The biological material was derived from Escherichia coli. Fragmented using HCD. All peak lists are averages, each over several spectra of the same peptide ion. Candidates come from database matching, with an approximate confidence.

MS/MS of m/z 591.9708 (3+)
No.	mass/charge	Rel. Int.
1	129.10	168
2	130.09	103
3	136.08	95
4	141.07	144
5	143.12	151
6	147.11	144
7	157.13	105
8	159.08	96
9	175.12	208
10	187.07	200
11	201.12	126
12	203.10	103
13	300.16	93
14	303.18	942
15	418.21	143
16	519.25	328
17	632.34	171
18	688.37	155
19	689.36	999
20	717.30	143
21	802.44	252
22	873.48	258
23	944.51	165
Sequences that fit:
- ADISSDQIAAIGITN(+0.98)QR - 0.99
Modifications: deamidation on N15; Calculated monoisotopic mass: 1772.8905 Da; Intensity explained: 78%; Source protein: Glycerol kinase (glpK, P0A6F3); Location: 68-84; Taxon: Escherichia coli; Residues whose order the peaks leave open: A1-D2, S4-Q7
Peak assignments: 175.12 [y1], 303.18 [y2], 418.21 [y3], 519.25 [y4], 632.34 [y5], 689.36 [y6], 802.44 [y7], 873.48 [y8], 944.51 [y9], 187.07 [b2], 300.16 [b3], 717.30 [b7], 159.08 [a2], 201.12 [internal-IS]